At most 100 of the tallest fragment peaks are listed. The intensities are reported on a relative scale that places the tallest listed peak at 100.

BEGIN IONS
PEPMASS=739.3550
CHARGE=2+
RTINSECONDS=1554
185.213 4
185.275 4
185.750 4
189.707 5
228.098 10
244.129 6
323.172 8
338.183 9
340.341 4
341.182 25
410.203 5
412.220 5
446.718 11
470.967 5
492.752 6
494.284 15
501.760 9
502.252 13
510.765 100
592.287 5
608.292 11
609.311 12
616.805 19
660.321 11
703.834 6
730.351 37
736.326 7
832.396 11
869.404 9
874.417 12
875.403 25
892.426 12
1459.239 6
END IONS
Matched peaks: 338.183 (y(2)) | 494.284 (y(3)) | 609.311 (y(4)) | 892.426 (y(7)) | 446.718 (y(7)^2+) | 510.765 (y(8)^2+) | 616.805 (y(10)^2+) | 660.321 (y(11)^2+) | 703.834 (y(12)^2+) | 869.404 (b(9)) | 592.287 (y(4)-NH3) | 874.417 (y(7)-H2O) | 875.403 (y(7)-NH3) | 501.760 (y(8)-H2O^2+) | 502.252 (y(8)-NH3^2+) | 608.292 (y(10)-NH3^2+) | 228.098 (b(3)-H2O) | 730.351 (p-H2O^2+) | 244.129 (DK internal) | 341.182 (PDK internal) | 412.220 (DKPA internal)
Ranked matches:
1. ASSPDKPADDRYR, very high, 99%
PTMs: none; Formula: C61H96N20O23; Calculated monoisotopic mass: 1476.6957 Da; Share of listed intensity explained: 84%; Backbone bonds with an ion: 8 of 12; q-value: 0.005; From protein: Porin domain-containing protein (CT0893, Q8KE01); Location: 65-77; Protein's organism: Chlorobaculum tepidum; Order not fixed by the main ion series: P4-D5, P7-D9, Y12-R13

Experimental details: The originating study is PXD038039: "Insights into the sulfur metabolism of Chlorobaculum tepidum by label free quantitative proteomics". Sample organism: Chlorobaculum tepidum TLS. For digestion, trypsin was used. Frag. method: HCD.